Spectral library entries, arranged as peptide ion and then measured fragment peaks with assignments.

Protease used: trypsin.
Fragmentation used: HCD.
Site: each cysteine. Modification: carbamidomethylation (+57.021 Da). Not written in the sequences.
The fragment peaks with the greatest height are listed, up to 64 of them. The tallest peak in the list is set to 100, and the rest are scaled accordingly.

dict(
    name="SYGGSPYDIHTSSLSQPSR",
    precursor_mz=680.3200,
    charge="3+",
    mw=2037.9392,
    ms2=[(145.0604, 2, "internal GS"), (147.1128, 5), (150.0541, 3), (151.0624, 4), (157.0967, 6, "internal SP-28"), (158.0919, 5, "y1-17"), (160.0754, 13), (166.0605, 4), (167.0809, 2, "internal SP-18"), (167.0930, 2), (175.1189, 16, "y1"), (178.0858, 18), (183.1122, 2, "internal SL-18"), (184.0710, 2, "internal GGS-18"), (185.0911, 5, "internal SP"), (185.1643, 3), (186.0872, 3), (195.0886, 2), (201.1227, 3, "internal SL"), (202.0818, 4, "internal GGS"), (214.0531, 6), (214.1183, 2), (221.0919, 3, "internal YG"), (223.1073, 100, "a2"), (223.1544, 3, "internal IH-28"), (226.1182, 3, "internal QP"), (228.1335, 3), (230.1135, 2), (233.1282, 11, "internal PY-28"), (235.1180, 4), (239.1143, 4, "internal HT"), (245.1236, 3, "y2-17"), (249.0903, 7), (251.1020, 8, "b2"), (251.1502, 6, "internal IH"), (256.1267, 5), (261.1229, 5, "internal PY"), (265.1193, 2), (273.1548, 5), (330.1450, 3), (342.1761, 8, "y3-17"), (359.2037, 10, "y3"), (361.1935, 4), (376.1495, 27, "internal PYD"), (416.2242, 9), (463.1833, 3, "internal SPYD"), (470.2370, 4, "y4-17"), (487.2613, 8, "y4"), (541.2726, 7, "y10-18(2+)"), (550.2767, 3, "y10(2+)"), (574.2927, 5, "y5"), (687.3790, 3, "y6"), (721.3734, 13), (774.4067, 4, "y7"), (861.4451, 10, "y8"), (875.4413, 4), (962.4890, 17, "y9"), (974.5128, 4), (1081.5397, 3, "y10-18"), (1082.5315, 4, "y10-17"), (1087.5941, 3), (1099.5483, 19, "y10"), (1212.6284, 5, "y11"), (1327.6625, 3, "y12")]
)
Posterior probability: 99%